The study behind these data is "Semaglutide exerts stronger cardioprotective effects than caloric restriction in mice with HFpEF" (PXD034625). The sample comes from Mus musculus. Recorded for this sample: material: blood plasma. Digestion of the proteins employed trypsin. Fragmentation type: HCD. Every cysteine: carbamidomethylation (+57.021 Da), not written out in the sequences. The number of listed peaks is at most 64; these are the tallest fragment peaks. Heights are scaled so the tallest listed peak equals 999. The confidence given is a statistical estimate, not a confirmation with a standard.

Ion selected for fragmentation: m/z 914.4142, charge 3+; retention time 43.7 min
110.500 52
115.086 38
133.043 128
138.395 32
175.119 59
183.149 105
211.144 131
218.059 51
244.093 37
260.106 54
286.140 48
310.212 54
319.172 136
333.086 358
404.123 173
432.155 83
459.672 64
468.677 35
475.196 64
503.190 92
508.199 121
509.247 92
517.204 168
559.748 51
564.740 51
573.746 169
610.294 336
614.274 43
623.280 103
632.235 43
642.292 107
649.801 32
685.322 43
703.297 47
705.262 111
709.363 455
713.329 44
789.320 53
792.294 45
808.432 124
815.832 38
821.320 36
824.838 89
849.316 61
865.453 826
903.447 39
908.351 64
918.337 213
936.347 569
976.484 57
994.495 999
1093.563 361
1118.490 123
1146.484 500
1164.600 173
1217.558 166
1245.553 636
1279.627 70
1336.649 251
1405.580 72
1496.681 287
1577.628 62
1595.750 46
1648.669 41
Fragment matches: 994.495 is y9; 865.453 is y8; 1245.553 is b12; 936.347 is b9; 1146.484 is b11; 709.363 is y6; 1093.563 is y10; 333.086 is internal-CGD; 610.294 is y5; 1496.681 is y14; 1336.649 is y13; 918.337 is b9-H2O; 1164.600 is y11; 404.123 is internal-CGDA; 573.746 is b11^2; 517.204 is b10^2; 1217.558 is a12; 319.172 is y3; 211.144 is internal-PL; 133.043 is imm C(cam); 808.432 is y7; 1118.490 is a11; 508.199 is b10-H2O^2; 705.262 is b6; 642.292 is internal-PLVCGD; 183.149 is internal-PL-CO; 623.280 is b12^2; 509.247 is y4; 824.838 is b16^2; 432.155 is internal-VCGD; 1405.580 is b13; 1279.627 is y12; 459.672 is b9-H2O^2; 908.351 is a9; 1577.628 is b15; 849.316 is b8; 175.119 is y1; 976.484 is y9-H2O; 310.212 is internal-PLV; 260.106 is internal-VC; 789.320 is b15^2; 564.740 is b11-H2O^2; 218.059 is internal-CG; 286.140 is internal-DAV; 703.297 is b13^2; 1595.750 is y15; 792.294 is b7; 614.274 is b12-H2O^2; 1648.669 is b16; 903.447 is y17^2; 815.832 is b16-H2O^2; 244.093 is internal-GDA; 821.320 is a8; 468.677 is b9^2
Proposed sequence: DTCRGDSGSPLVCGDAVEGVVTW(kyn)GSR
Probability: 90%
Modified residues: oxidation to kynurenine on W23
Calculated monoisotopic mass: 2740.2181 Da
Order not fixed by the main ion series: D1-D6, G24-S25